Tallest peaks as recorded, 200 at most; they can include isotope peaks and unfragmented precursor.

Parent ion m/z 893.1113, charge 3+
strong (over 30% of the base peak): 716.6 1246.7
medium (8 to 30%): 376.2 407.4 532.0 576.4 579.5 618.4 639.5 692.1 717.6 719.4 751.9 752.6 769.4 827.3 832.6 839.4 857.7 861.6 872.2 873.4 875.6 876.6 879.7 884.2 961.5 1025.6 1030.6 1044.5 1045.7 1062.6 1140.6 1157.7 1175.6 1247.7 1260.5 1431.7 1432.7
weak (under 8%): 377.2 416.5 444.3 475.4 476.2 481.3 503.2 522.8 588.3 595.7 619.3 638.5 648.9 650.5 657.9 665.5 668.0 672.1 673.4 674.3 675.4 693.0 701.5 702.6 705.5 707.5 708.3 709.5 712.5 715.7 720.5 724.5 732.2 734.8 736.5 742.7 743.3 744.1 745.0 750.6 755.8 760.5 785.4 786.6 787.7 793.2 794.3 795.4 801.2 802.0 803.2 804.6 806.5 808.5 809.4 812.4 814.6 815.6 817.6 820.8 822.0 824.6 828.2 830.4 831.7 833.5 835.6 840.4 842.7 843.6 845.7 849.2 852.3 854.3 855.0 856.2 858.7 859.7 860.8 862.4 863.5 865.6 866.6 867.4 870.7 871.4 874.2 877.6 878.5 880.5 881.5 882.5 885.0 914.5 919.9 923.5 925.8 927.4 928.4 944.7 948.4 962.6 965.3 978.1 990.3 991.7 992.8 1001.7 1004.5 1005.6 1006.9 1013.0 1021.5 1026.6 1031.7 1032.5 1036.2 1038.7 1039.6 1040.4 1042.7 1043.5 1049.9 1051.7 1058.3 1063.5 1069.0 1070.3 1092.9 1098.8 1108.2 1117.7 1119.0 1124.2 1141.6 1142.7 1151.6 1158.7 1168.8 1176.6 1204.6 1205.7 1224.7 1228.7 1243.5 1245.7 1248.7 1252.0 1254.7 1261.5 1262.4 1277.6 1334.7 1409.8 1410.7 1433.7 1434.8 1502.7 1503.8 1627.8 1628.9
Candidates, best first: {"(tmt)-VSSDTLETIAPGHDC(cam)C(cam)ETVK(tmt)": "99%"}
Modified residues: a TMT 6/10/11-plex tag on the N-terminus, carbamidomethylation on C15, carbamidomethylation on C16 and a TMT 6/10/11-plex tag on K20 | Formula: C106[13C]8H187N27[15N]2O40S2 | Calculated mass: 2676.3141 Da | Explained intensity: 42% | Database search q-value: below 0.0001 | From protein: A-kinase anchor protein 13 (AKAP13, Q12802) | Species: Homo sapiens | Precursor neutral mass: 2676.312 Da
Ion assignments: y1 +K(tmt) (376.2); y3 +TV (576.4); y4 +E (705.5); y6 +C(cam)C(cam) (1025.6); y7 +D (1140.6); y8 +H (1277.6); y8²⁺ (639.5); y9 +G (1334.7); y10 +P (1431.7); y10²⁺ (716.6); y11 +A (1502.7); y11²⁺ (751.9); y16²⁺ (1030.6); b4 (618.4); b5 +T (719.4); b6 +L (832.6); b7 +E (961.5); b8 +T (1062.6); b8²⁺ (532.0); b10 +IA (1246.7); b13²⁺ +PGH (769.4); b14²⁺ +D (827.3); y8-NH3 (1260.5); b8-H2O (1044.5); b9-H2O (1157.7); b12-H2O²⁺ (692.1); y1 M+1 (377.2); b4 M+1 (619.3); b5 M+1 (720.5); b6 M+1 (833.5); b7 M+1 (962.6); y6 M+1 (1026.6); b8-H2O M+1 (1045.7); b8 M+1 (1063.5); y7 M+1 (1141.6); b9-H2O M+1 (1158.7); b10 M+1 (1247.7); y8-NH3 M+1 (1261.5); y10 M+1 (1432.7); y11 M+1 (1503.8)

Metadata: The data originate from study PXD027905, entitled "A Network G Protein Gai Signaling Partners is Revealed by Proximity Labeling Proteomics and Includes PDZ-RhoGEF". Organism of origin: Homo sapiens. The enzyme used for digestion was trypsin. MS instrument: Orbitrap Fusion | fragmentation: CID. Fragment masses are of low resolution, good to about 0.5 m/z.